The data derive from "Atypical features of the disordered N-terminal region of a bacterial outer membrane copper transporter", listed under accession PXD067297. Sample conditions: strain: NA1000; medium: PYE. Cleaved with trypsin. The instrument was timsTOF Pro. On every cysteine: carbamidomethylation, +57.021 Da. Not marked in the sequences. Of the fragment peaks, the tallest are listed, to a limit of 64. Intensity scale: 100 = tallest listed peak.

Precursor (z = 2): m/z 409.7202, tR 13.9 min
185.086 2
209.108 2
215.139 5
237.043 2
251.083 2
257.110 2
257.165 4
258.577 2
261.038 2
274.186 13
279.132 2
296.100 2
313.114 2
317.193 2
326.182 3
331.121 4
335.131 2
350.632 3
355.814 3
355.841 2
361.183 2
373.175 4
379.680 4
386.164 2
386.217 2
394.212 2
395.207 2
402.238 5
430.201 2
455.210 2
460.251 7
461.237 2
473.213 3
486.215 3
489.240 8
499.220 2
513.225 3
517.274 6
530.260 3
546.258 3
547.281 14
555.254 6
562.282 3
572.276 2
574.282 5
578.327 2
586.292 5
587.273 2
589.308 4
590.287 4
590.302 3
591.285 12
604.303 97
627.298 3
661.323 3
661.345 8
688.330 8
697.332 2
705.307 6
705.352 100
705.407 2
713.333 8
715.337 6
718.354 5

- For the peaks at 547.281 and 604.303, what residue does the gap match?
  With a residue mass of 57.021, glycine (G) matches the gap of 57.022.

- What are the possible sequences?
  ITGSGEVR (0.99)

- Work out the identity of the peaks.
  b2 215.139, y2 274.186, y4 460.251, y5-17 530.260, y5 547.281, y6-18 586.292, y6-17 587.273, y6 604.303, y7-17 688.330, y7 705.352

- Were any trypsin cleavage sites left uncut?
  Count: 0.